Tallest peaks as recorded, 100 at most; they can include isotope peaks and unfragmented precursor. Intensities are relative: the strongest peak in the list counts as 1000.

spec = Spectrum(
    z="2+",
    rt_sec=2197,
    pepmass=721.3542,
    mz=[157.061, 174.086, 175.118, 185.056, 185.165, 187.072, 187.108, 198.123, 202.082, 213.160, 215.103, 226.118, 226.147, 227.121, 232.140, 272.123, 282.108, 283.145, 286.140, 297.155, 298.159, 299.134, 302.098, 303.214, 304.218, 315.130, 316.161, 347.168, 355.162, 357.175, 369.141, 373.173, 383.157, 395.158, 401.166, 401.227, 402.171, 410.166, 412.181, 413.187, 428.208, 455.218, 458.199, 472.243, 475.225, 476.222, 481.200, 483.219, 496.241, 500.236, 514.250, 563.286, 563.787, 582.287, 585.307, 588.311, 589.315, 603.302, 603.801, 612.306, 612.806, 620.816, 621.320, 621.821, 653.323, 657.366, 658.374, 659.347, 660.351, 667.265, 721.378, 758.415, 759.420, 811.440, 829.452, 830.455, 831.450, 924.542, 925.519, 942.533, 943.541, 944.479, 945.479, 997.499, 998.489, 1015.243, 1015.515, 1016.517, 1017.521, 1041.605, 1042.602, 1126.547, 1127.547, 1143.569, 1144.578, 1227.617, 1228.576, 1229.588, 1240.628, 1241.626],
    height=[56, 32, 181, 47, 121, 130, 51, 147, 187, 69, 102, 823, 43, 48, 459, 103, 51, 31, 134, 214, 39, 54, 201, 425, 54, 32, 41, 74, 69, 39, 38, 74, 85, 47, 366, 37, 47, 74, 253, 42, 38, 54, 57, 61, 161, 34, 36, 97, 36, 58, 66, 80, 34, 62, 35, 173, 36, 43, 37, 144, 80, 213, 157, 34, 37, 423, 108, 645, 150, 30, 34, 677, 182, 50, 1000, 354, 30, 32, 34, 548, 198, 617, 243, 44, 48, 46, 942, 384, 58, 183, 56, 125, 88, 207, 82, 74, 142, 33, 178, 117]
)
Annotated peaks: y1 at 175.12, y2 at 232.14, y3 at 347.17, y4 at 475.23, y5 at 588.31, y6 at 659.35, y7 at 758.42, y8 at 829.45, y9 at 944.48, y10 at 1015.52, y11 at 1143.57, y12 at 1240.63, y12 2+ at 620.82, b2 at 202.08, b3 at 299.13, y4-NH3 at 458.20, y8-H2O at 811.44, y10-H2O at 997.50, y10-NH3 at 998.49, y11-NH3 at 1126.55, y11-H2O 2+ at 563.29, y12-NH3 2+ at 612.31, b2-NH3 at 185.06, b3-NH3 at 282.11, b4-NH3 at 410.17, b5-NH3 at 481.20, b7-NH3 at 667.27, a2 at 174.09, internal AD at 187.07, internal PQ-CO at 198.12, internal PQ at 226.12, internal DAV at 286.14, internal PQA at 297.16, internal QAD at 315.13, internal IQD at 357.18, internal PQAD at 412.18, internal PQADA at 483.22, internal PQADAV at 582.29, internal PQ isotope at 227.12, internal PQA isotope at 298.16, internal PQAD isotope at 413.19, y11-H2O 2+ isotope at 563.79, y5 isotope at 589.32, y12-NH3 2+ isotope at 612.81, y12 2+ isotope at 621.32, y12 2+ 2nd isotope at 621.82, y6 isotope at 660.35, y7 isotope at 759.42, y8 isotope at 830.46, y9 isotope at 945.48, y10 isotope at 1016.52, y10 2nd isotope at 1017.52, y11-NH3 isotope at 1127.55, y11 isotope at 1144.58, y12 isotope at 1241.63
Peptide call: SNPQADAVAIQDGR 99%
Mods: none; Formula: C58H96N20O23; Mass error: -1.3 ppm; Intensity explained: 70%; Backbone bonds with an ion: 12 of 13; Protein's organism: Cupriavidus metallidurans

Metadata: Taxon: Cupriavidus metallidurans CH34. Recorded for this sample: medium: Tris-buffered mineral salt medium with sodium gluconate. Protease used: trypsin. The instrument was Orbitrap Exploris 480, and the fragmentation method was HCD.